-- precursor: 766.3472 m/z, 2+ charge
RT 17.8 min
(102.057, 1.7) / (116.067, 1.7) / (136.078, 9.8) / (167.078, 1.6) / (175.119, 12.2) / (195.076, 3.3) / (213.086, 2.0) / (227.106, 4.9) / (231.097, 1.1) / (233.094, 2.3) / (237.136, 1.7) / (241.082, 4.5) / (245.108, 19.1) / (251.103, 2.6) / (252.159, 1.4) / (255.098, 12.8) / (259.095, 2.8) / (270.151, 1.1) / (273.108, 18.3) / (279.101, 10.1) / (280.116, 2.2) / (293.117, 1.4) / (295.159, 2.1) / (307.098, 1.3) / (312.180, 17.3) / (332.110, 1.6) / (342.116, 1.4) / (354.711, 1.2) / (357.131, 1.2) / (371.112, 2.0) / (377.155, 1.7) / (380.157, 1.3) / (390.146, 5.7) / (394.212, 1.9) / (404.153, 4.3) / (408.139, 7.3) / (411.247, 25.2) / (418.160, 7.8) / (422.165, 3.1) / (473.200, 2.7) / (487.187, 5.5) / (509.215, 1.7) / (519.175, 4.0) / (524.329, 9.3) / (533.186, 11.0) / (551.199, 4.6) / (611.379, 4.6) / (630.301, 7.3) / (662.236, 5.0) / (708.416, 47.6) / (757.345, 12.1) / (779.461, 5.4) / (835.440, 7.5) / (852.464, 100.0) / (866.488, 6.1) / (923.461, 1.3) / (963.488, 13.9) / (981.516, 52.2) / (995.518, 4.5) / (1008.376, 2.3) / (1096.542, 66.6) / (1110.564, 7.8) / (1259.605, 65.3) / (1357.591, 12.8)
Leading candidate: E[Methyl]EYDESGPSIVHR
Certainty: 0.45
Also possible: EE[Methyl]YDESGPSIVHR (confidence 0.45)
Precursor neutral mass: 1530.680 Da
Fragment ions, taking the likeliest candidate: 175.119 [y1 +R], 312.180 [y2 +H], 411.247 [y3 +V], 524.329 [y4 +I], 708.416 [y6 +PS], 354.711 [y6 2+], 852.464 [y8 +SG], 981.516 [y9 +E], 1096.542 [y10 +D], 1259.605 [y11 +Y], 630.301 [y11 2+], 273.108 [b2 +E[Methyl]E], 551.199 [b4 +YD], 1008.376 [b9], 1357.591 [b12 +IVH], 835.440 [y8-NH3], 963.488 [y9-H2O], 255.098 [b2-H2O], 418.160 [b3-H2O], 533.186 [b4-H2O], 662.236 [b5-H2O], 245.108 [a2], 757.345 [precursor-H2O 2+], 237.136 [internal VH], 332.110 [internal DES], 408.139 [internal EYD], 102.057 [E immonium], 136.078 [Y immonium]

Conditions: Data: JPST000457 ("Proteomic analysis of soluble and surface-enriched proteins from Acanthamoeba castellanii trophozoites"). Recorded for this sample: organism: Acanthamoeba castellanii; material: trophozoite cells; method: SDS-PAGE gel bands, nanoESI LC-MS/MS. Proteins were proteolysed with trypsin.